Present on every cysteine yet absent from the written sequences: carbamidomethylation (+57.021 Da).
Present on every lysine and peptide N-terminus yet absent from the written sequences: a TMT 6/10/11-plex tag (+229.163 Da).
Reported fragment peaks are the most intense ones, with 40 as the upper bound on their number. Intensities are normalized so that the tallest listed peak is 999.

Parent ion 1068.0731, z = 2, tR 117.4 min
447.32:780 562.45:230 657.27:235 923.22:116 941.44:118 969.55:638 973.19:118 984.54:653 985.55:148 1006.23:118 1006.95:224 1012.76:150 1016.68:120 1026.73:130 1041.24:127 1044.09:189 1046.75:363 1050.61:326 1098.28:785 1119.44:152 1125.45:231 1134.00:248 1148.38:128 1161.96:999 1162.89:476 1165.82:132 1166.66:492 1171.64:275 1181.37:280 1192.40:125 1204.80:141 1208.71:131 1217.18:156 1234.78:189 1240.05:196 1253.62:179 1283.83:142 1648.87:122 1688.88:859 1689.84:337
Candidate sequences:
1) GLSPAQADSQFLEN[Deamidated]AK - 45%
2) anything else - 55%
Precursor neutral mass: 2134.132 Da
Explained peaks: 1688.88 [b14] | 447.32 [y2] | 969.55 [b8] | 1166.66 [y8] | 1689.84 [b14 iso1] | 562.45 [y3] | 1648.87 [y13]

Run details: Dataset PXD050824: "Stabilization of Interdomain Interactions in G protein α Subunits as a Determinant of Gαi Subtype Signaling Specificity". The sample comes from Homo sapiens. Digestion of the proteins employed trypsin. Instrument: Orbitrap Fusion, CID. Expect fragment mass errors of up to 0.5 m/z.